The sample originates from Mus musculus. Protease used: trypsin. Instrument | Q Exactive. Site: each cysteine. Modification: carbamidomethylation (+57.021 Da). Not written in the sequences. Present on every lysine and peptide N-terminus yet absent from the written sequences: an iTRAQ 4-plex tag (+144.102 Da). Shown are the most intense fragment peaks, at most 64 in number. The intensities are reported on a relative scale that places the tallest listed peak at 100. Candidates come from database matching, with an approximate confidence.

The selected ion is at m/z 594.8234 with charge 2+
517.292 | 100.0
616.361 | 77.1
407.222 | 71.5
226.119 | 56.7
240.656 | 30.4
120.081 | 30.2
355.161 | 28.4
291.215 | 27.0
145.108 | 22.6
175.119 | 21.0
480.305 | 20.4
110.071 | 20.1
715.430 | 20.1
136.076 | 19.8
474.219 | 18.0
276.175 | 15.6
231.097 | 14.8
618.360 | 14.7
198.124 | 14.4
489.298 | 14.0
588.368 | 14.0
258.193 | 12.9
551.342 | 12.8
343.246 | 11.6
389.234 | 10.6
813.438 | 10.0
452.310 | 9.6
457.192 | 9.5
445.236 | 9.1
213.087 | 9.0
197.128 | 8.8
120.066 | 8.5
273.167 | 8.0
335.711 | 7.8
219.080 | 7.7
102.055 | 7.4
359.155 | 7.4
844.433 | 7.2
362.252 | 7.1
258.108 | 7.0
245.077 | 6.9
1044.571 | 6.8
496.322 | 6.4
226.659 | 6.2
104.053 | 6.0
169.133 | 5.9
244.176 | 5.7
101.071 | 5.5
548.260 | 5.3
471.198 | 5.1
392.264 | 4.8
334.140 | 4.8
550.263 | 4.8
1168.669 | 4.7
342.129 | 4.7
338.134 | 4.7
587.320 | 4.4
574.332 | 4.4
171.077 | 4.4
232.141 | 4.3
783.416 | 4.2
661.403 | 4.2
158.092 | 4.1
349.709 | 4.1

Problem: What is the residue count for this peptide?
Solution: 9 residues long.

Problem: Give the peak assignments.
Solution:
y1 120.066
y4 474.219
b1 258.193
b2 389.234
b3 517.292
b4 616.361
b5 715.430
y1-H2O 102.055
y2-H2O 231.097
y3-H2O 359.155
y4-NH3 457.192
a3 489.298
a4 588.368
int. PQE 355.161
immonium Q 101.071
immonium M 104.053
intact tag 145.108

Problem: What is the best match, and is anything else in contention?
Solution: LMQVVPQET - very high